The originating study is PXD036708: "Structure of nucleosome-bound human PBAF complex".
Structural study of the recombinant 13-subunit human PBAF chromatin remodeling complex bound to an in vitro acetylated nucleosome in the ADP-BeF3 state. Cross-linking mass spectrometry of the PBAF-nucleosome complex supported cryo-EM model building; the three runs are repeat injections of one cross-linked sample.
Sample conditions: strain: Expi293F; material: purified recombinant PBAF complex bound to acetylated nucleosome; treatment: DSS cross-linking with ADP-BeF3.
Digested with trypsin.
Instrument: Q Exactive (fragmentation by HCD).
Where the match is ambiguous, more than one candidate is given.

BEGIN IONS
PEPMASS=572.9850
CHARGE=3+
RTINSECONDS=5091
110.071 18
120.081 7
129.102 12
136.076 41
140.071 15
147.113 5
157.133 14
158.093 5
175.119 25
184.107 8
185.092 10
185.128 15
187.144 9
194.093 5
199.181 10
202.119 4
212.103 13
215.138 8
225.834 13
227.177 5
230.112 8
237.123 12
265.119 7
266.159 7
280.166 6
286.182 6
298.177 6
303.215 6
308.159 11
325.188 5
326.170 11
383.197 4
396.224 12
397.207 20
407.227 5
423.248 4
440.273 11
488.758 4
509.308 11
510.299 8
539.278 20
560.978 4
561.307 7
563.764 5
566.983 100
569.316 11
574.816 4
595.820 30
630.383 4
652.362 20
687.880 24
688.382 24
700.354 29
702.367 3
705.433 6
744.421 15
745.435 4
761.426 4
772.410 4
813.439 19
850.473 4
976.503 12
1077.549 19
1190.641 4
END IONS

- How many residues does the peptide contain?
  Length: 14 residues.

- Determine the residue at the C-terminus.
  Residue: arginine (R).

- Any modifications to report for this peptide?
  None.

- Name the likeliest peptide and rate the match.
  #1 QTIALITYLMEHKR (almost certain, 99%)

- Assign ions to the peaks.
  566.983 is p-H2O(3+), 136.076 is immonium Y, 595.820 is y(9)(2+), 700.354 is y(5), 175.119 is y(1), 688.382 is y(11)(2+) M+1, 687.880 is y(11)(2+), 397.207 is b(4)-NH3, 539.278 is y(8)(2+), 652.362 is y(10)(2+), 1077.549 is y(8), 813.439 is y(6), 110.071 is immonium H, 744.421 is y(12)(2+), 185.128 is int(IA), 157.133 is int(IA-CO), 212.103 is b(2)-H2O, 237.123 is int(TY-CO), 976.503 is y(7), 396.224 is b(4)-H2O, 569.316 is y(4), 326.170 is b(3)-NH3, 509.308 is b(5)-H2O, 440.273 is y(3), 199.181 is int(LI-CO), 187.144 is int(TI-CO), 215.138 is int(TI), 230.112 is b(2), 265.119 is int(TY), 266.159 is int(HK), 303.215 is y(2), 325.188 is b(3)-H2O, 227.177 is int(LI), 407.227 is y(6)(2+), 158.093 is y(1)-NH3, 202.119 is a(2), 488.758 is y(7)(2+), 423.248 is y(3)-NH3, 1190.641 is y(9)

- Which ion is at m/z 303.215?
  Peak m/z 303.215 -> y(2): the last 2 residues (KR), charge 1+.